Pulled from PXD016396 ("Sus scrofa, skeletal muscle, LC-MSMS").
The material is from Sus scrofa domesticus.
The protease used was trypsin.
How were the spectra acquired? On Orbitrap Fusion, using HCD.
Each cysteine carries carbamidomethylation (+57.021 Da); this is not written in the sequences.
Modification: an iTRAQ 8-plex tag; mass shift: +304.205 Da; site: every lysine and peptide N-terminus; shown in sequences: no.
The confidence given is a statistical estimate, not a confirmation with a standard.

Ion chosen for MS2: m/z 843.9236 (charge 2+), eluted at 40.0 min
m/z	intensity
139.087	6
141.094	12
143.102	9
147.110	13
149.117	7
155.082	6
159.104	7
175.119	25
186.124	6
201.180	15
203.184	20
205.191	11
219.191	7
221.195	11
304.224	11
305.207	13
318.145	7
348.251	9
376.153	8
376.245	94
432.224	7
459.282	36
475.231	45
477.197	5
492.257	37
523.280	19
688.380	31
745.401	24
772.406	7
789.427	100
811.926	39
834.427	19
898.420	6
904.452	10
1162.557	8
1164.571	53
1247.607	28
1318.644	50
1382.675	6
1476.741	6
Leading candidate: AM(ox)PYDTPVPGYR 99%
Modifications: oxidation on M2 | Calculated mass: 1685.8390 Da | Share of listed intensity explained: 53% | Bond coverage: 6 of 11 | Peptide ends: one end was not made by the enzyme | Residues whose order the peaks leave open: A1-M2, P3-Y4, P7-V8, P9-Y11
Fragment ions:
* 155.082 = int(PG)
* 175.119 = y1
* 318.145 = int(PGY)
* 376.153 = int(PYD)
* 475.231 = y4-NH3
* 477.197 = int(PYDT)
* 492.257 = y4
* 523.280 = b2
* 688.380 = y6
* 772.406 = y7-NH3
* 789.427 = y7
* 811.926 = precursor-CH4SO++
* 834.427 = b5-CH4SO
* 904.452 = y8
* 1164.571 = y10
* 1247.607 = y11-CH4SO